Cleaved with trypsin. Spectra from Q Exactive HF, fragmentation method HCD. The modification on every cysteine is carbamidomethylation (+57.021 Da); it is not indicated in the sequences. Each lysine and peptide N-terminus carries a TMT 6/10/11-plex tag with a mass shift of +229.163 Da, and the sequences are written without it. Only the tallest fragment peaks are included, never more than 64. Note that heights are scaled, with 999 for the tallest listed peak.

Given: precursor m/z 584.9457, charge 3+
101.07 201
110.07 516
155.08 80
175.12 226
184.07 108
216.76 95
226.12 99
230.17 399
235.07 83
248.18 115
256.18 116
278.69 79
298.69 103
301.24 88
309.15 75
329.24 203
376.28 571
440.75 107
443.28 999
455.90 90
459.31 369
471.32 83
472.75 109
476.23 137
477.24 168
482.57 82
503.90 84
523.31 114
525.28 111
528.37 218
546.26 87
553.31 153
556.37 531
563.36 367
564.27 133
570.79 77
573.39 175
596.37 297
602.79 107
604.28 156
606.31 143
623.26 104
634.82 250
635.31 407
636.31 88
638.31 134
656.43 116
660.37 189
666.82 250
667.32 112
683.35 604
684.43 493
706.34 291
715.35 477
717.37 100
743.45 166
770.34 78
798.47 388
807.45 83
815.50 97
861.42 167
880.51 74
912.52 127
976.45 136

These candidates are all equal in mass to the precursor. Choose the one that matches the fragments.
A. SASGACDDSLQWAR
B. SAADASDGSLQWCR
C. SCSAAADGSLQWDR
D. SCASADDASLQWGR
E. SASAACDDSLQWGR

C - SCSAAADGSLQWDR. Ion types: b and y; matched: 1 for A, 1 for B, 10 for C, 4 for D and 3 for E.

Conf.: 0.99
Peak labels: immonium Q = 101.07; y1 = 175.12; tag ion = 230.17; y3 = 476.23; b2 = 477.24; b3-H2O = 546.26; b3 = 564.27; y4 = 604.28; b4 = 635.31; b5 = 706.34; y5 = 717.37; y7 = 861.42; y8 = 976.45